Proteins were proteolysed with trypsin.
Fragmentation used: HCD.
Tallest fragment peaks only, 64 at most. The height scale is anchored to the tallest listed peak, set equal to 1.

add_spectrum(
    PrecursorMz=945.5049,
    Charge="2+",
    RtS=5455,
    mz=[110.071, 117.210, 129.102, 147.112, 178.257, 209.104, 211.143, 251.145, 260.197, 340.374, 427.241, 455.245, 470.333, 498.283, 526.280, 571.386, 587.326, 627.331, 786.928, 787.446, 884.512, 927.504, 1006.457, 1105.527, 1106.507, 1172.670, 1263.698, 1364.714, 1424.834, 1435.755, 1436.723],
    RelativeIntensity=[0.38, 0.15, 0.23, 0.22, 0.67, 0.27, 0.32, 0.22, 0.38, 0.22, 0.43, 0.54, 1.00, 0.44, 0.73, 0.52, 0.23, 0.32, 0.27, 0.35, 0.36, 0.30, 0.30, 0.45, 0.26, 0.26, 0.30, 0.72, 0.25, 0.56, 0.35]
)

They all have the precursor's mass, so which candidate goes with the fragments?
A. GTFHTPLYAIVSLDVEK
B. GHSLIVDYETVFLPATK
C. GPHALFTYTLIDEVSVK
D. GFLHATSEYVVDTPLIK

Best fit: D
In terms of matched b and y ions, the counts are 1 for A, 1 for B, 1 for C and 13 for D.

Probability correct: 99%
Marked peaks: H immonium 110.07; y1-H2O 129.10; y1 147.11; int(HA) 209.10; int(PL) 211.14; y2 260.20; b4 455.25; y4 470.33; a5 498.28; b5 526.28; y5 571.39; b6 627.33; y14++ 786.93; b9 1006.46; b10 1105.53; y11 1263.70; y12 1364.71; y13 1435.76